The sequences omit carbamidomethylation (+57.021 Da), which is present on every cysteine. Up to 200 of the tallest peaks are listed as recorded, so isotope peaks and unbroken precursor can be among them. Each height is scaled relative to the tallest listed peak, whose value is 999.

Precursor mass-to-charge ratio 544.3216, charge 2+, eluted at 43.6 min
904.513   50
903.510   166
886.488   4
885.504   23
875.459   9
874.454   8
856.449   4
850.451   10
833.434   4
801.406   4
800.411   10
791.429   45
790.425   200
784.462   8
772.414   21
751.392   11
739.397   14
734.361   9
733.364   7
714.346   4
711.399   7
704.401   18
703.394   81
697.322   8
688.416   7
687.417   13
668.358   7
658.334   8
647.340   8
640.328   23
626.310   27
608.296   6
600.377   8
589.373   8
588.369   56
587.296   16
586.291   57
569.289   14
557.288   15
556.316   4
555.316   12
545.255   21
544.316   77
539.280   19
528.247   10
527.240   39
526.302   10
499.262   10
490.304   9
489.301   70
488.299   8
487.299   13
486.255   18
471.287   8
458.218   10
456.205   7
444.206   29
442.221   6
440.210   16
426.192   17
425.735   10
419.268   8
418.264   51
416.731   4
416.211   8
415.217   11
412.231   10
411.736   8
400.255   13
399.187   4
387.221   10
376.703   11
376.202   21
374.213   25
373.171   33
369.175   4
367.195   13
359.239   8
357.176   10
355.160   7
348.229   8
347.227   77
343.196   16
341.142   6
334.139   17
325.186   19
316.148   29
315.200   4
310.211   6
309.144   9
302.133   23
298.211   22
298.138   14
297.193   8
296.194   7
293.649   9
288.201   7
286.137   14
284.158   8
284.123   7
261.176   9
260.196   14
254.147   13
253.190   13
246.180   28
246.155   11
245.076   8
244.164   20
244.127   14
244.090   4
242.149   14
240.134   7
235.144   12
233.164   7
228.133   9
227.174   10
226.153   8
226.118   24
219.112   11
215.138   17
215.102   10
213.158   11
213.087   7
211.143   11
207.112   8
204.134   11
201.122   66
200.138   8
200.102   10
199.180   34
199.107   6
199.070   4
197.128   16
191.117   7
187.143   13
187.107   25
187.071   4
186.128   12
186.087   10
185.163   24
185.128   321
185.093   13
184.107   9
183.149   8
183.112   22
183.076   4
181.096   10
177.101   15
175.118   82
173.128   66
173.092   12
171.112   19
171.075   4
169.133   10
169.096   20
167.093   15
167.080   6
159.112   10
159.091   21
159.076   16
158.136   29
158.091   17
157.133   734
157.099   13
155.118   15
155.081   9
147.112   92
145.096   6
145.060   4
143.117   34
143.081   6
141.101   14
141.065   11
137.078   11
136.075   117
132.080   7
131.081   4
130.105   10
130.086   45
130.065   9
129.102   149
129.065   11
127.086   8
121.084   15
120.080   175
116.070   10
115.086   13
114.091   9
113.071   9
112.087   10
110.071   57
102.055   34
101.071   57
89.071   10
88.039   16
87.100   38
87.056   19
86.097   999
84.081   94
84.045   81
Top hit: AILSDVAATVK
Confidence in the match: 99%
Competing matches: nothing close
Formula: C48H86N12O16
Precursor error: +0.2 ppm
Bonds covered: 9 of 10
Organism: Phaeodactylum tricornutum
Measured neutral mass: 1086.629 Da
Peak annotations:
84.081	K-NH3 immonium
86.097	L/I immonium
87.100	L/I immonium M+1
88.039	D immonium
115.086	int AA-CO
129.102	y1-H2O
130.086	y1-NH3
130.105	y1-H2O M+1
143.081	int AA
143.117	int VA-CO
145.096	int AT-CO
147.112	y1
155.081	int AT-H2O
157.133	a2
158.136	a2 M+1
171.112	int VA
173.092	int AT
173.128	int LS-CO
183.112	int LS-H2O
185.128	b2
187.107	int DV-CO
199.180	int IL-CO
201.122	int LS
215.102	int DV
226.118	int AAT-H2O
227.174	int IL
242.149	int VAA
244.127	int AAT
246.180	y2
284.123	int SDV-H2O
286.137	int DVA
298.138	int LSD-H2O
298.211	b3
302.133	int SDV
316.148	int LSD
343.196	y7-H2O²⁺
347.227	y3
348.229	y3 M+1
357.176	int DVAA
373.171	int SDVA
400.255	y4-H2O
415.217	int LSDV
418.264	y4
419.268	y4 M+1
471.287	y5-H2O
489.301	y5
490.304	y5 M+1
544.316	prec²⁺
588.369	y6
589.373	y6 M+1
703.394	y7
704.401	y7 M+1
772.414	y8-H2O
790.425	y8
791.429	y8 M+1
885.504	y9-H2O
886.488	y9-NH3
903.510	y9
904.513	y9 M+1

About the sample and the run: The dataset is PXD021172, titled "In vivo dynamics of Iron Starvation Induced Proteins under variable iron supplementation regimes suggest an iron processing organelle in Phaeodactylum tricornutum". Sample organism: Phaeodactylum tricornutum. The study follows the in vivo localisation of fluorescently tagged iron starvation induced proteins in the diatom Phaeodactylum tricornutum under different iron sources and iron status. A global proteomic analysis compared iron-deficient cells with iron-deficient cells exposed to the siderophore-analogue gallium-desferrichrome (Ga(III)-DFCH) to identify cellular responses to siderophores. The sample: material: cells. The proteins underwent trypsin digestion. Mass spectrometer used: Q Exactive Plus.